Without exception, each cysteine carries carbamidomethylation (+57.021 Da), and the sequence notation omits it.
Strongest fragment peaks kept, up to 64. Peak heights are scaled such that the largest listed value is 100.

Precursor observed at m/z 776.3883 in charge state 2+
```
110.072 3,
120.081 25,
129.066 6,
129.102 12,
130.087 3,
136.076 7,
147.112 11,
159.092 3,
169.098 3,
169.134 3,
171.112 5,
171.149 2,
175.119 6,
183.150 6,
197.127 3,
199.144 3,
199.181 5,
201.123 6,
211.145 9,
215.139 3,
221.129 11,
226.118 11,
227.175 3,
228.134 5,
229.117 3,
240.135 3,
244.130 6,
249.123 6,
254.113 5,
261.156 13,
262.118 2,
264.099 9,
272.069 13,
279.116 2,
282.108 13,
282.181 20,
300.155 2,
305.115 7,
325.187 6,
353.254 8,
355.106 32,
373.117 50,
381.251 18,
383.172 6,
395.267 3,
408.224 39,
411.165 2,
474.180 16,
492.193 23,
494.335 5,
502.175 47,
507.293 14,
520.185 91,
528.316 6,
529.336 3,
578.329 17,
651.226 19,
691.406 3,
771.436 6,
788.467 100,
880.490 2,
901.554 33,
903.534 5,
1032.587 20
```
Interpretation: (pyro)-QCTFMLPIAVFNK (confident)
Modified residues: cyclisation to pyroglutamate on the N-terminus
Formula: C72H110N16O18S2
Monoisotopic mass: 1550.7625 Da
Precursor error: -0.3 ppm
Intensity explained: 80%
Backbone bonds with an ion: 10 of 12
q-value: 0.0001
From protein: CHK kinase-like domain-containing protein (PSYICH_LOCUS6687, A0A9P0CR58)
Taxon: Psylliodes chrysocephalus
Residues whose order the peaks leave open: Q1-C2, P7-I8
Ions assigned:
mz,ion
147.112,y1+
261.156,y2+
408.224,y3+
507.293,y4+
578.329,y5+
788.467,y7+
901.554,y8+
1032.587,y9+
272.069,b2+
373.117,b3+
520.185,b4+
651.226,b5+
129.102,y1-H2O+
130.087,y1-NH3+
244.130,y2-NH3+
771.436,y7-NH3+
355.106,b3-H2O+
502.175,b4-H2O+
492.193,a4+
171.112,internal AV
183.150,internal LP-CO
211.145,internal LP
221.129,internal TF-CO
249.123,internal TF
262.118,internal FN
279.116,internal FM
282.181,internal PIA
381.251,internal PIAV
395.267,internal LPIA
528.316,internal PIAVF
120.081,immonium F

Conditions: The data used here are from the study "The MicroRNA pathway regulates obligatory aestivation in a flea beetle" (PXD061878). Organism: Psylliodes chrysocephalus. The sample: material: whole body, adult females (pool of 4). The peptides result from digestion with trypsin. Spectra from Q Exactive, fragmentation method HCD.